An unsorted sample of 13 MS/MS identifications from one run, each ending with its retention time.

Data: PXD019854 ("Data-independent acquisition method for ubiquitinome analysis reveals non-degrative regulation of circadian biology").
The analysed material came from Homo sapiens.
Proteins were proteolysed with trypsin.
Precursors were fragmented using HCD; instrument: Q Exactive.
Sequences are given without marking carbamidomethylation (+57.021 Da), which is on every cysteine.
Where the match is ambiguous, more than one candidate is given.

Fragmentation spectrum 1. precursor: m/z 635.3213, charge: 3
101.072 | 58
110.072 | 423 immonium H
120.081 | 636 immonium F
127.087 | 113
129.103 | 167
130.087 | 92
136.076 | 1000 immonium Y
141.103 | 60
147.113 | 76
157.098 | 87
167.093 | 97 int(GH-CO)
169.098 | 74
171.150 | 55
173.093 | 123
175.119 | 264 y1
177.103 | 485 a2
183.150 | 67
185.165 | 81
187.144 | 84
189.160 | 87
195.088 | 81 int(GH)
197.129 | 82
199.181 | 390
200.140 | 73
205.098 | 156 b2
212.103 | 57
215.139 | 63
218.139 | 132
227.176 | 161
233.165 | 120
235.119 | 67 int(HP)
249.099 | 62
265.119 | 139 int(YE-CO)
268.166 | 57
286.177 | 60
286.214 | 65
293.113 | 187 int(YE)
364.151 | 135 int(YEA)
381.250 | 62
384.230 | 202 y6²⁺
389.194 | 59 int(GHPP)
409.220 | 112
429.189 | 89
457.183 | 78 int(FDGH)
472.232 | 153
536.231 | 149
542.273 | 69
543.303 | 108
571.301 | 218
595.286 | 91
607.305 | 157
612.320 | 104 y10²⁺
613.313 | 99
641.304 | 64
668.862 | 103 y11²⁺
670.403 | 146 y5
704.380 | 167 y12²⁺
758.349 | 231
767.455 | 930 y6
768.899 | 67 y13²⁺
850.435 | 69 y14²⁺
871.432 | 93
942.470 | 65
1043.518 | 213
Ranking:
* GFYEALFDGHPPGK[+114.0429]VR | 99%
Eluted at 72.3 min

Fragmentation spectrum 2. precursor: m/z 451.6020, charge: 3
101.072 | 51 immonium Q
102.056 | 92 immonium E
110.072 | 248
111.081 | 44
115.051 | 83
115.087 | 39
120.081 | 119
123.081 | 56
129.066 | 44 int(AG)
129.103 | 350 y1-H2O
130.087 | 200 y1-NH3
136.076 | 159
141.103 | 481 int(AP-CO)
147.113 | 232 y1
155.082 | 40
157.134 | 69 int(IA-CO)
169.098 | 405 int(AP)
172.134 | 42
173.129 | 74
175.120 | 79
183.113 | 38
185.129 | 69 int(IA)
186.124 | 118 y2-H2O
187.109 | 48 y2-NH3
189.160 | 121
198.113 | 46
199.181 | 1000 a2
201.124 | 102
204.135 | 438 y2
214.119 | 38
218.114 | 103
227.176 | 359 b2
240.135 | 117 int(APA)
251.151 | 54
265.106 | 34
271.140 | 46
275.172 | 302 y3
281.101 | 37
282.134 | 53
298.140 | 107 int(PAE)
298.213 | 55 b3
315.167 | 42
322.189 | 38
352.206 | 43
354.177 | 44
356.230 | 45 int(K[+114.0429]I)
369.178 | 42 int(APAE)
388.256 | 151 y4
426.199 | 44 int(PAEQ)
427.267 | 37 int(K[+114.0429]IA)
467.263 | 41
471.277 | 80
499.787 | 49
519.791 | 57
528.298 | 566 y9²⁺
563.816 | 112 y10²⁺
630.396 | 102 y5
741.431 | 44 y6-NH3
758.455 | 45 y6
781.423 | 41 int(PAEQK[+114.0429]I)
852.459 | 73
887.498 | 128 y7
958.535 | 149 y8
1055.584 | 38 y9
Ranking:
* IIAPAEQK[+114.0429]IAGK | 99%
Eluted at 40.1 min

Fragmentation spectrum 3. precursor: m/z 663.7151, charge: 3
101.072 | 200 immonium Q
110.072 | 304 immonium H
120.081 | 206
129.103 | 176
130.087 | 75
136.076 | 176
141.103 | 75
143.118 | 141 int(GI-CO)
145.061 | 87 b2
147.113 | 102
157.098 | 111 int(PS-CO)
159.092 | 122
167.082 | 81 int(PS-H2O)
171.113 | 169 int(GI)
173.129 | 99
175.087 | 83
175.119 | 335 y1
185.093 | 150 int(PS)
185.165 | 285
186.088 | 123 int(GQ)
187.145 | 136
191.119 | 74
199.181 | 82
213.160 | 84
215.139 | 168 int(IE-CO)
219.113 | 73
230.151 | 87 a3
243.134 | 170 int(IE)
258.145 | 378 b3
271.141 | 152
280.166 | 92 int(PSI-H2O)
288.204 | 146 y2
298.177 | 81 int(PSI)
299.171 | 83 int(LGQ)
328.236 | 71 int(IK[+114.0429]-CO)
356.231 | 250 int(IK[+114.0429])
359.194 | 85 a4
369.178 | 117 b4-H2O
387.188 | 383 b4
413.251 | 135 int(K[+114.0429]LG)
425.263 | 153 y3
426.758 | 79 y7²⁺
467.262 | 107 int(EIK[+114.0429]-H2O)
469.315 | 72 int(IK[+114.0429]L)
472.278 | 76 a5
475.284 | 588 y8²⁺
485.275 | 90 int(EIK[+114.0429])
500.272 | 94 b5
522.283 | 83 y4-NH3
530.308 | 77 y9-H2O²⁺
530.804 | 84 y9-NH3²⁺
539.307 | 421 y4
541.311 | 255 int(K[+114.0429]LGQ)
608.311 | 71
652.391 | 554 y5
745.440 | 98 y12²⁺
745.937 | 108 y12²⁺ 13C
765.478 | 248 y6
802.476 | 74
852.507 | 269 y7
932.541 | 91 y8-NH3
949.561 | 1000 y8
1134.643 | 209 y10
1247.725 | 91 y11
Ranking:
* SGIEIK[+114.0429]LGQPSIINHIR | 99%
Eluted at 73.9 min

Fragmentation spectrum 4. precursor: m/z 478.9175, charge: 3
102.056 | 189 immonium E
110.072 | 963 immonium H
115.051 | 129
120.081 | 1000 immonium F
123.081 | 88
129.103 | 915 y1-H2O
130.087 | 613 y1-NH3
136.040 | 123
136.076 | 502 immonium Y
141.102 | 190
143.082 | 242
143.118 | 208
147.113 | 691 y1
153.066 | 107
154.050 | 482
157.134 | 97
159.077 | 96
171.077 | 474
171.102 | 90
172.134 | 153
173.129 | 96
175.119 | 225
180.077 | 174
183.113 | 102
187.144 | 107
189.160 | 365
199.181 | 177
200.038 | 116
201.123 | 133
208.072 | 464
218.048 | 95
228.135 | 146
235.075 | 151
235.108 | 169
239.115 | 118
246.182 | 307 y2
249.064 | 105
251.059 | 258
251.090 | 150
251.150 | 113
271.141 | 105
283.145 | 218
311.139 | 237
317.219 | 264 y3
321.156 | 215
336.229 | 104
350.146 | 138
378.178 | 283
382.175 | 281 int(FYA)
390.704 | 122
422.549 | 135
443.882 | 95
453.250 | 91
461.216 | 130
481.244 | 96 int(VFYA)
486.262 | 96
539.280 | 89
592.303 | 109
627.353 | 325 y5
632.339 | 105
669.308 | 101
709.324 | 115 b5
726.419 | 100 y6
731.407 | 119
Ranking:
* HK[+114.0429]AEEVFYAVK | 98%
Eluted at 42.4 min

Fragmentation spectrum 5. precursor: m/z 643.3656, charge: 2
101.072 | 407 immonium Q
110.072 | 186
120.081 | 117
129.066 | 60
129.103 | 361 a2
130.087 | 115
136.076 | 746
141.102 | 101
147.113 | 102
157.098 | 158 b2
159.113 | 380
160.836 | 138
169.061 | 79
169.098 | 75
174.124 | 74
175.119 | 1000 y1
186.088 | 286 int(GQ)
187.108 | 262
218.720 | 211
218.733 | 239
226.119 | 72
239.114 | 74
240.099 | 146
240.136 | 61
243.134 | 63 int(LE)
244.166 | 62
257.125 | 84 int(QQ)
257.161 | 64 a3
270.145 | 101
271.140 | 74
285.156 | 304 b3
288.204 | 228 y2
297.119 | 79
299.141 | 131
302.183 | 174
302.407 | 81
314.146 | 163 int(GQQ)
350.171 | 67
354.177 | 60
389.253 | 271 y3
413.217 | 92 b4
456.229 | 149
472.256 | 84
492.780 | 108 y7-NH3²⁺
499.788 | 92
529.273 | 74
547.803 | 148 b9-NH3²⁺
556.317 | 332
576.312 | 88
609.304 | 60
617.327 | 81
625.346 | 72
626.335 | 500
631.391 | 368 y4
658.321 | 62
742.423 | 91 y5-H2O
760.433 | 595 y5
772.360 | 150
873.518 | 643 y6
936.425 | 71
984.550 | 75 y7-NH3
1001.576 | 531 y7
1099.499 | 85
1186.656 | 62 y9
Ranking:
* VGQQLEK[+114.0429]TLR | 99%
Eluted at 32.6 min

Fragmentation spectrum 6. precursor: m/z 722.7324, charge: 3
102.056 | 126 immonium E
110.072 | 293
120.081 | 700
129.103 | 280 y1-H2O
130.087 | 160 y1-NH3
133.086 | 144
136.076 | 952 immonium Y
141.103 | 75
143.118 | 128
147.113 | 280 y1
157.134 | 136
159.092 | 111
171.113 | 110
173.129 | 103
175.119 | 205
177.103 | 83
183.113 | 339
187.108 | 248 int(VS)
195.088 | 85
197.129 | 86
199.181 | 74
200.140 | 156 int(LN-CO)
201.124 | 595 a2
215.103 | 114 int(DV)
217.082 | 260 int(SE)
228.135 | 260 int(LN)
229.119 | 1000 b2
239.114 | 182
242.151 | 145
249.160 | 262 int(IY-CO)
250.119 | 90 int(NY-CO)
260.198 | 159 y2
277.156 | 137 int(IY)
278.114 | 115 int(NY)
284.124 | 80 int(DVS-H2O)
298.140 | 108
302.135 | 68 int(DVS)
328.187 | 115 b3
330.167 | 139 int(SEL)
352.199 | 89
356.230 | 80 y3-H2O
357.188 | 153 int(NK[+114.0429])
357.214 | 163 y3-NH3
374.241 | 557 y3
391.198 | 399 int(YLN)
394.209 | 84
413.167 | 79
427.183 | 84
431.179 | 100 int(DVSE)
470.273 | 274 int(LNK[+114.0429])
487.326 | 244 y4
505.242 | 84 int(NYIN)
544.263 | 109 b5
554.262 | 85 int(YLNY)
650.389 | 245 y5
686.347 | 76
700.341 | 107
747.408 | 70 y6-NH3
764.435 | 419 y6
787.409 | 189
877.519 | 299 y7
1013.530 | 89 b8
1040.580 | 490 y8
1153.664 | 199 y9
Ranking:
* IDVSELNK[+114.0429]IYLNYINLK | 99%
Eluted at 91.4 min

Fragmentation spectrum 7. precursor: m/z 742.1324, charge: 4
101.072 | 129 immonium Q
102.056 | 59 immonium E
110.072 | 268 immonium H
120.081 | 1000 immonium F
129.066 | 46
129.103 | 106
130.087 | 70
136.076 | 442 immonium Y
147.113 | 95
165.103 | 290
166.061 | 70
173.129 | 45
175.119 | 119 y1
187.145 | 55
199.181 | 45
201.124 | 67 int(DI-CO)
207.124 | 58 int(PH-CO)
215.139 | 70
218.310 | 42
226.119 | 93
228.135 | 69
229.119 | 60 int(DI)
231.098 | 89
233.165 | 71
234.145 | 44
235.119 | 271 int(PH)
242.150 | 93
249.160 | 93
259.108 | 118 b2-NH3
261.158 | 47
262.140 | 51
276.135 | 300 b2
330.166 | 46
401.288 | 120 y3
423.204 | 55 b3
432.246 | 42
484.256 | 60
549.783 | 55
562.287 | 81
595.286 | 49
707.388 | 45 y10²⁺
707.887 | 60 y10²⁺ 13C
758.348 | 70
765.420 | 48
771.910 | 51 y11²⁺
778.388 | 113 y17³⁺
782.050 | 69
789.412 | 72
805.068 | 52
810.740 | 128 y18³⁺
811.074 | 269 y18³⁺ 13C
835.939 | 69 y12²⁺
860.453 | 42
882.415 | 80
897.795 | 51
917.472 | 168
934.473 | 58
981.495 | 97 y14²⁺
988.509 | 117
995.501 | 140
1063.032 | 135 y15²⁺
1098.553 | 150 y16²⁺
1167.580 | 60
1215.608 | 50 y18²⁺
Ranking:
* FQFLPHAYYQQEK[+114.0429]CLRPEDILR | 90%
Eluted at 77.1 min

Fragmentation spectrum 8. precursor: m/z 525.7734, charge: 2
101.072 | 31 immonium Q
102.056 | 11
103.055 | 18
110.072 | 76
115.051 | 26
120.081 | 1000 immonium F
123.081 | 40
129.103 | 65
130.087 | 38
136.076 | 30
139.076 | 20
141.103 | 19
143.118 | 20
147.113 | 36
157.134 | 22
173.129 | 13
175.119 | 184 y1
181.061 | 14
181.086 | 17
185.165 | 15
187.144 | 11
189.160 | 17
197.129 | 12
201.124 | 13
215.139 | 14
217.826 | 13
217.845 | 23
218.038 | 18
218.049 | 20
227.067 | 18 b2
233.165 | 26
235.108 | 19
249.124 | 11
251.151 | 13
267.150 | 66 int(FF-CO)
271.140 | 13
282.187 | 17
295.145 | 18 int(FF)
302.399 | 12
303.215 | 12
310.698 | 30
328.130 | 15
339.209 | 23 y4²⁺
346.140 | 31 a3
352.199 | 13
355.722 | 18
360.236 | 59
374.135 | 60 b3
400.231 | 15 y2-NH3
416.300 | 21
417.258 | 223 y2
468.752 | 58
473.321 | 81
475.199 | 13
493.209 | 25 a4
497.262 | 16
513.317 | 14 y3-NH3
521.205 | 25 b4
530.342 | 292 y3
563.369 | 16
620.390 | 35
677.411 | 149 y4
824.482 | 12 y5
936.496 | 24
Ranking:
* [-17.0265]-QDFFLK[+114.0429]R | 99%
Eluted at 68.4 min

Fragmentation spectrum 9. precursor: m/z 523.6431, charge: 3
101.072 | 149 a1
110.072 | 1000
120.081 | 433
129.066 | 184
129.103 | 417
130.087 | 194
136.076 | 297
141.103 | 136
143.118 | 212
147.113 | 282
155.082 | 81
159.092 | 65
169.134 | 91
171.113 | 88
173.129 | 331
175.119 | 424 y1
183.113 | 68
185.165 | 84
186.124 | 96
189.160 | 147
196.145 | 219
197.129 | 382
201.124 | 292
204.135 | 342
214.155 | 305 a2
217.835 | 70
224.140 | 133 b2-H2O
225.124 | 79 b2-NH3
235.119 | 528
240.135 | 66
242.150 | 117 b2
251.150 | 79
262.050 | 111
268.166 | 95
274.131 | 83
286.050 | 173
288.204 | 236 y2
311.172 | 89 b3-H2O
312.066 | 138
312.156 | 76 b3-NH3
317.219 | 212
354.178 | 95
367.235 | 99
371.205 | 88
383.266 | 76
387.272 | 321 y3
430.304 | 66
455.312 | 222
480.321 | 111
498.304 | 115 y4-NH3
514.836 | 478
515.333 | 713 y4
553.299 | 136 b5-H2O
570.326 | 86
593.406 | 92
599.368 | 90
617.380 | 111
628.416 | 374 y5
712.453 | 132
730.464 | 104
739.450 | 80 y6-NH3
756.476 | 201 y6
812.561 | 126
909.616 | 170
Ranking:
* QISLEK[+114.0429]QLQVLR | 99%
Probable second peptide in the scan: HPGLVLILGK [z=2] - y1 (147.113) | y2 (204.135) | b2 (235.119) | y3 (317.219) | y4 (430.304) | b6 (617.380) | b7 (730.464) | y8 (812.561) | y9 (909.616)
Eluted at 72.3 min

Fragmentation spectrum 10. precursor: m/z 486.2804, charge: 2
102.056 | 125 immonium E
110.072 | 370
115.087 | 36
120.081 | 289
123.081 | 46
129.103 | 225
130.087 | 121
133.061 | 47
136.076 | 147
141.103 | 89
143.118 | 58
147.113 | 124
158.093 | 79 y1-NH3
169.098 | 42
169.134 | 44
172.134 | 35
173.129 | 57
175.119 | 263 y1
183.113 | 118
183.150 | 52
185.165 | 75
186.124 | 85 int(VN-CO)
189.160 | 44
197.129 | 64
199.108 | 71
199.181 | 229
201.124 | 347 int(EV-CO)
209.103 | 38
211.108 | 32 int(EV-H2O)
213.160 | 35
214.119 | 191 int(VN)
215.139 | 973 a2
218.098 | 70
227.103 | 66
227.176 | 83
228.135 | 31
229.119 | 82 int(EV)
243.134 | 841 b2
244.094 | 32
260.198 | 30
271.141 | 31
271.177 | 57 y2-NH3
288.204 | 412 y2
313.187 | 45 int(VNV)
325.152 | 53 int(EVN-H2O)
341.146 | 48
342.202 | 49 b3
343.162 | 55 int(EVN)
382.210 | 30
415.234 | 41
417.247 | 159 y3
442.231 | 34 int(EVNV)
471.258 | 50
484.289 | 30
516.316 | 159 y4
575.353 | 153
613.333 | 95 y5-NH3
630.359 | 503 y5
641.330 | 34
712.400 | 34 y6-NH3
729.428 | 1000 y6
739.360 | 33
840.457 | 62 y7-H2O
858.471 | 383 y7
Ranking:
* IEVNVELR | 99%
Eluted at 61.1 min

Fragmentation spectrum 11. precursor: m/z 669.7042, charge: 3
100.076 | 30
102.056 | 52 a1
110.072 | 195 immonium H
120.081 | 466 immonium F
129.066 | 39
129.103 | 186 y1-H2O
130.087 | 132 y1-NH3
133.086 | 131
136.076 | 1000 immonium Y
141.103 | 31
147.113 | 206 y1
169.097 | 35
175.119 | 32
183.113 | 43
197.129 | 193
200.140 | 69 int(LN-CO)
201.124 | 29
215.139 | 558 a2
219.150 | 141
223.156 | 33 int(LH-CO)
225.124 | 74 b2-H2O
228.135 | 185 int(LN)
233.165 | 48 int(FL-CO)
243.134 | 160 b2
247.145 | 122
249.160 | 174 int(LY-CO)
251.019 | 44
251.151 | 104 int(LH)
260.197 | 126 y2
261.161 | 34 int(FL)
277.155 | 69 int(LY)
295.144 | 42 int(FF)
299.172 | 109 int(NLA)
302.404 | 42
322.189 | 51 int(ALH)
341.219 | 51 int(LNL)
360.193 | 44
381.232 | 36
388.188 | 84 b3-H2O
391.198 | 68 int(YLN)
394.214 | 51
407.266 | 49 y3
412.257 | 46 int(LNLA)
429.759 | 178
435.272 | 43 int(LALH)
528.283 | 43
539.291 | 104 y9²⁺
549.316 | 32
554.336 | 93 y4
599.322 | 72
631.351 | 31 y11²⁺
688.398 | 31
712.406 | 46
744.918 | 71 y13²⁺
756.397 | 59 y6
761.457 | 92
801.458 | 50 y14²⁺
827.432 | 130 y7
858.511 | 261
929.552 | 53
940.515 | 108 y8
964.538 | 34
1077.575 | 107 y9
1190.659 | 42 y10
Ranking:
* ELYLNLALHLASDFFLK | 99%
Eluted at 110.0 min

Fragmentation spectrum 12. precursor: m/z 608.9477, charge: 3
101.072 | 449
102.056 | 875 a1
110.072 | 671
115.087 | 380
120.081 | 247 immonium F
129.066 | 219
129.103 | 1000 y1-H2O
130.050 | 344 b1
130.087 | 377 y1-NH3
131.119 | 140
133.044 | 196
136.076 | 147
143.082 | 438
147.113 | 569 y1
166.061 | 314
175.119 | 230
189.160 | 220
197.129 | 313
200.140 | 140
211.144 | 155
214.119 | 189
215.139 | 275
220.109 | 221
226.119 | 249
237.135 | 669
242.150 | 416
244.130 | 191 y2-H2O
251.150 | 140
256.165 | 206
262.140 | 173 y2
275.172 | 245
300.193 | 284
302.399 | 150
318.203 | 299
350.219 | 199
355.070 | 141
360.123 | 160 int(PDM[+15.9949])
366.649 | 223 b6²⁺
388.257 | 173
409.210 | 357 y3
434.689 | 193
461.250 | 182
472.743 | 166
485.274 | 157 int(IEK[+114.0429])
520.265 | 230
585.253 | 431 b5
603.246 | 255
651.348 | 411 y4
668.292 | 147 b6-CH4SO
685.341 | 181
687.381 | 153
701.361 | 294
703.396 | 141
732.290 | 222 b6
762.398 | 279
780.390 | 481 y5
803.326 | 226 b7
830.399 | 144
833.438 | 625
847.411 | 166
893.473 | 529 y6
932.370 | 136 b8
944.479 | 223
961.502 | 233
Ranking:
* [+42.0106]-SDKPDM[+15.9949]AEIEK[+114.0429]FDK | 99%
Probable second peptide in the scan: EIVHIQAGQCGNQIGAK [z=3] - y3 (275.172) | y4 (388.257) | y7 (687.381) | y8 (847.411)
Eluted at 46.3 min

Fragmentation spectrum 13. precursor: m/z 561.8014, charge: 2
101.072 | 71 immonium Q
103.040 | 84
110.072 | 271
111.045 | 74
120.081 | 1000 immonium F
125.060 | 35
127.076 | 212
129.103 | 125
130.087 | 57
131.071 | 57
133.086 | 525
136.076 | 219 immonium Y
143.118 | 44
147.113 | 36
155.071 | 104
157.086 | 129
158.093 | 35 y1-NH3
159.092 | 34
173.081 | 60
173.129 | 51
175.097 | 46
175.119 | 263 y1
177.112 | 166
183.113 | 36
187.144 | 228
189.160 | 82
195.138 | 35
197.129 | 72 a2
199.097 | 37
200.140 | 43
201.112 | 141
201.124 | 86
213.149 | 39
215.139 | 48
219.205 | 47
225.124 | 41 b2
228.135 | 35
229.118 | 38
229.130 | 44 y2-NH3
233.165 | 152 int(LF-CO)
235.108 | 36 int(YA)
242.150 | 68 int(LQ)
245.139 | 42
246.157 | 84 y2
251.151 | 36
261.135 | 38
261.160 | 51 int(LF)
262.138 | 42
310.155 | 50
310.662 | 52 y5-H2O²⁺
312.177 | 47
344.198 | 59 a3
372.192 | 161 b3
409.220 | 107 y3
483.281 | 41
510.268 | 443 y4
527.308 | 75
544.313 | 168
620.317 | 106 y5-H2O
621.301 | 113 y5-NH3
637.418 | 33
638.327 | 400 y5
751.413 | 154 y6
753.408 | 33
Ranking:
* [-17.0265]-QLFLQTYAR | 99%
Eluted at 84.7 min